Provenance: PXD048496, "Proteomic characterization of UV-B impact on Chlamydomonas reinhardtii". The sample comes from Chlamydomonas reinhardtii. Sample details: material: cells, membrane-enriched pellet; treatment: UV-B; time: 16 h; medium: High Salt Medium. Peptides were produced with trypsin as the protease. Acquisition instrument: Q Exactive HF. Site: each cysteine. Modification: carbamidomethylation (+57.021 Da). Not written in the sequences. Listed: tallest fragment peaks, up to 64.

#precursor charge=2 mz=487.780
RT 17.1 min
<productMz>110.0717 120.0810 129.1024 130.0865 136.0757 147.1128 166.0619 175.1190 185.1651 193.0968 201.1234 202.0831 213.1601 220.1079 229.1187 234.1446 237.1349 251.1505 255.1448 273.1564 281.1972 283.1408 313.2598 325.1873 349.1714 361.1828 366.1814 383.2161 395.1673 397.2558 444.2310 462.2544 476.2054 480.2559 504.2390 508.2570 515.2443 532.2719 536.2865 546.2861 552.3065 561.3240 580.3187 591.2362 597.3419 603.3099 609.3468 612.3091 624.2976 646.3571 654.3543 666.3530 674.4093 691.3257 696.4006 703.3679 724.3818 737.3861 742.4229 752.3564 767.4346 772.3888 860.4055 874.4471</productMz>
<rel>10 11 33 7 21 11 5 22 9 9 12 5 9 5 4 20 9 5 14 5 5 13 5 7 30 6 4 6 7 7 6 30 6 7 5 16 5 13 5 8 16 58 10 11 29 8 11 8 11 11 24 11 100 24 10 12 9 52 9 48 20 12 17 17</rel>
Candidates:
#1 GGSVIVIDSK [firm]
Modifications: none; Elemental formula: C42H75N11O15; Explained intensity: 32%; Backbone bonds with an ion: 7 of 9; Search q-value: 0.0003; Neutral mass: 973.545 Da; Order not fixed by the main ion series: G1-S3
Ions assigned: y1 at 147.1128, y2 at 234.1446, y3 at 349.1714, y4 at 462.2544, y5 at 561.3240, y6 at 674.4093, b3 at 202.0831, y1-H2O at 129.1024, y1-NH3 at 130.0865, b4-H2O at 283.1408